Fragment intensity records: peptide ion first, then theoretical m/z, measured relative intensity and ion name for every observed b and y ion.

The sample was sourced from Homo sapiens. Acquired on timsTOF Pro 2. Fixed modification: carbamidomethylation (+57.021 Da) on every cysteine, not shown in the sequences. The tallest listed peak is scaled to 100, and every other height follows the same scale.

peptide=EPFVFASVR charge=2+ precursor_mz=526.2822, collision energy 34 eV
- 274.187 [31] = y2
- 361.219 [27] = y3
- 432.257 [40] = y4
- 473.239 [5] = b4
- 579.325 [99] = y5
- 678.393 [100] = y6
- 825.462 [53] = y7
- 922.515 [24] = y8

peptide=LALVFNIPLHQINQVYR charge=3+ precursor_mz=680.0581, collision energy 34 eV
- 298.213 [35] = b3
- 529.281 [46] = y8++
- 544.349 [24] = b5
- 565.309 [35] = y4
- 585.823 [57] = y9++
- 634.349 [100] = y10++
- 690.891 [26] = y11++
- 821.447 [37] = y13++
- 870.981 [35] = y14++
- 920.495 [22] = y7
- 927.523 [29] = y15++
- 963.041 [25] = y16++
- 1057.554 [25] = y8
- 1170.638 [12] = y9
- 1267.691 [15] = y10
- 1494.818 [11] = y12

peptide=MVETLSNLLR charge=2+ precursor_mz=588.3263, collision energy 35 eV
- 231.116 [37] = b2
- 360.159 [46] = b3
- 515.330 [52] = y4
- 602.362 [100] = y5
- 715.446 [70] = y6
- 816.494 [85] = y7
- 945.536 [67] = y8
- 1044.605 [46] = y9

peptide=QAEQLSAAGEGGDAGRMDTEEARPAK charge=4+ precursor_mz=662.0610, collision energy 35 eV
- 329.146 [87] = b3
- 542.341 [42] = y5
- 570.288 [45] = b5
- 657.320 [52] = b6
- 671.383 [48] = y6
- 680.836 [40] = y12++
- 716.354 [58] = y13++
- 728.357 [44] = b7
- 773.868 [88] = y14++
- 799.394 [30] = b8
- 800.426 [21] = y7
- 830.889 [100] = y16++
- 895.410 [88] = y17++
- 901.474 [44] = y8
- 923.921 [28] = y18++
- 959.440 [62] = y19++
- 994.958 [37] = y20++
- 1038.474 [31] = y21++
- 1095.016 [54] = y22++

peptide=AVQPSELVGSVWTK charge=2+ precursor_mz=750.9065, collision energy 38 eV
- 299.171 [47] = b3
- 434.240 [89] = y3
- 612.299 [28] = b6
- 620.340 [39] = y5
- 677.362 [91] = y6
- 776.430 [16] = y7
- 881.473 [62] = b9
- 889.514 [100] = y8
- 968.505 [74] = b10
- 1018.557 [29] = y9
- 1105.589 [38] = y10
- 1202.642 [14] = y11

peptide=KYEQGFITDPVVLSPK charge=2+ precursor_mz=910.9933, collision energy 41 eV
- 421.208 [100] = b3
- 543.350 [37] = y5
- 549.267 [58] = b4
- 606.288 [50] = b5
- 739.471 [91] = y7
- 753.357 [21] = b6
- 854.498 [43] = y8
- 866.441 [28] = b7
- 955.546 [58] = y9
- 1068.630 [10] = y10
- 1082.515 [10] = b9
- 1692.884 [47] = y15

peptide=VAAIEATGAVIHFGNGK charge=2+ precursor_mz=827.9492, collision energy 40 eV
- 242.150 [100] = b3
- 318.177 [65] = y3
- 355.234 [39] = b4
- 375.199 [32] = y4
- 484.277 [41] = b5
- 522.267 [33] = y5
- 555.314 [59] = b6
- 656.361 [31] = b7
- 659.326 [46] = y6
- 713.383 [46] = b8
- 772.410 [66] = y7
- 784.420 [5] = b9
- 871.478 [32] = y8
- 883.488 [31] = b10
- 942.516 [26] = y9
- 996.572 [29] = b11
- 999.537 [28] = y10
- 1100.585 [31] = y11
- 1133.631 [12] = b12
- 1171.622 [55] = y12
- 1280.700 [58] = b13
- 1300.664 [23] = y13
- 1484.786 [13] = y15

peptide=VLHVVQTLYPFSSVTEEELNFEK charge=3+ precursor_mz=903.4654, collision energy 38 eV
- 350.219 [64] = b3
- 423.224 [38] = y3
- 449.287 [100] = b4
- 527.308 [78] = b9++
- 537.267 [34] = y4
- 569.767 [65] = y9++
- 575.835 [86] = b10++
- 619.301 [50] = y10++
- 649.369 [64] = b11++
- 650.351 [41] = y5
- 676.414 [53] = b6
- 692.885 [60] = b12++
- 736.401 [61] = b13++
- 777.462 [61] = b7
- 779.393 [55] = y6
- 828.394 [79] = y14++
- 890.546 [63] = b8
- 908.436 [51] = y7
- 909.925 [98] = y15++
- 965.501 [62] = b17++
- 1030.023 [52] = b18++
- 1037.479 [9] = y8
- 1053.609 [60] = b9
- 1138.526 [34] = y9
- 1237.595 [33] = y10
- 1324.627 [18] = y11
- 1411.659 [20] = y12

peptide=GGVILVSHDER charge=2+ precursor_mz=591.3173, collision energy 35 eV
- 214.119 [20] = b3
- 304.162 [81] = y2
- 327.203 [39] = b4
- 419.188 [41] = y3
- 440.287 [64] = b5
- 556.247 [44] = y4
- 643.279 [26] = y5
- 742.348 [59] = y6
- 855.432 [100] = y7
- 968.516 [32] = y8

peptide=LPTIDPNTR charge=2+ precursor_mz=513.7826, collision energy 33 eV
- 312.192 [18] = b3
- 487.262 [100] = y4
- 540.303 [14] = b5
- 602.289 [17] = y5
- 715.373 [27] = y6
- 816.421 [25] = y7
- 913.474 [12] = y8